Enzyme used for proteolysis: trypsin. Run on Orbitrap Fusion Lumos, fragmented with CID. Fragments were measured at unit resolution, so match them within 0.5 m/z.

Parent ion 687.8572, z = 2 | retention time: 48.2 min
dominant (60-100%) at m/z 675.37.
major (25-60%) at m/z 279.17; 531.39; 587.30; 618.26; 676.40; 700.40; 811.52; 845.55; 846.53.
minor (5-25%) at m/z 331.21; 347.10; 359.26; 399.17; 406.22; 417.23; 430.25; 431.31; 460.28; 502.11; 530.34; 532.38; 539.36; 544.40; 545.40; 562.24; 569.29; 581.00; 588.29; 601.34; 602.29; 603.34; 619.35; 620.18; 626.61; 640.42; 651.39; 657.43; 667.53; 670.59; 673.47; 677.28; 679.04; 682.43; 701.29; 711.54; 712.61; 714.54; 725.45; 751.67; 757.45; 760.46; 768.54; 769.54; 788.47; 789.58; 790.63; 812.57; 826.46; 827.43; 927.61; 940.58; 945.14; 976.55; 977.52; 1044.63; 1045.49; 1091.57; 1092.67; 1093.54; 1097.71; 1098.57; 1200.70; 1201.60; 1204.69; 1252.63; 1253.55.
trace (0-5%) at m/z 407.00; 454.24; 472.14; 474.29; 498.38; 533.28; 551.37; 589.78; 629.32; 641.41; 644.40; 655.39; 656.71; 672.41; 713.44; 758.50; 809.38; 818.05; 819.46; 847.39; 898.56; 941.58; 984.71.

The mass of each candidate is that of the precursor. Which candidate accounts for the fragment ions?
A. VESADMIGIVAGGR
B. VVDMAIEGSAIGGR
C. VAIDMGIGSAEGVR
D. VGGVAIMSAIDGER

Choice C, VAIDMGIGSAEGVR.

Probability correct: 99%
Labelled peaks:
331.21: y3
399.17: b4
460.28: y4
530.34: b5
531.39: y5
532.38: y5 M+1
569.29: b6-H2O
587.30: b6
588.29: b6 M+1
601.34: y6-NH3
618.26: y6
619.35: y6 M+1
672.41: a7
675.37: y7
676.40: y7 M+1
679.04: precursor-H2O^2
682.43: b7-H2O
700.40: b7
701.29: b7 M+1
757.45: b8
758.50: b8 M+1
788.47: y8
789.58: y8 M+1
826.46: b9-H2O
845.55: y9
846.53: y9 M+1
976.55: y10
977.52: y10 M+1
1044.63: b11
1045.49: b11 M+1
1091.57: y11
1092.67: y11 M+1
1200.70: b13
1204.69: y12